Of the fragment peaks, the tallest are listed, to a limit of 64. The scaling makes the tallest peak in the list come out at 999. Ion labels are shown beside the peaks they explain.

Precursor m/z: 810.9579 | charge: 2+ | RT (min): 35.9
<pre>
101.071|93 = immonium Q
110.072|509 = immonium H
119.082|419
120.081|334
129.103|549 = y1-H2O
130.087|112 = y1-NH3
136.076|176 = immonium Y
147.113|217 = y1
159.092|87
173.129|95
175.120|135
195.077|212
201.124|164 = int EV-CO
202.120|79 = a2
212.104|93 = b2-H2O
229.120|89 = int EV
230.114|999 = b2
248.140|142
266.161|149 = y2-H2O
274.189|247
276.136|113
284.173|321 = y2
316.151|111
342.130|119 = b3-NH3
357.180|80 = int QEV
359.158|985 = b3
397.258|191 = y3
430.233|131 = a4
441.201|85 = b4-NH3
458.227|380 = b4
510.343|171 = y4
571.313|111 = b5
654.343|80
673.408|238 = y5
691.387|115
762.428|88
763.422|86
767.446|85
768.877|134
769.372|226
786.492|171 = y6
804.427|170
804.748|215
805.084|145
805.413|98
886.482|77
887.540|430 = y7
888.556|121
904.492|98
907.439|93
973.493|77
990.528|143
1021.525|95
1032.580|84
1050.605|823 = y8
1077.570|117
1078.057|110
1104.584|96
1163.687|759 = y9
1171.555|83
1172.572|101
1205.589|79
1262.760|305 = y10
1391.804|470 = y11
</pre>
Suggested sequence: TQEVLYTLYLLHK
Assignment confidence: firm, 99%
Close rivals: none
Chemical formula: C77H121N17O21
Error: +5.5 ppm
Share of listed intensity explained: 66%
Bond coverage: 11 of 12
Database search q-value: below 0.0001
Order not shown by the fragments: T1-Q2

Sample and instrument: Species in the dataset: Nitratidesulfovibrio vulgaris str. Hildenborough and Methanococcus maripaludis S2. The sample: material: whole cells; medium: CCMA medium, anaerobic, 37 °C; time: stationary phase. The protease here was trypsin. Spectra were recorded on Orbitrap Exploris 480 using HCD fragmentation.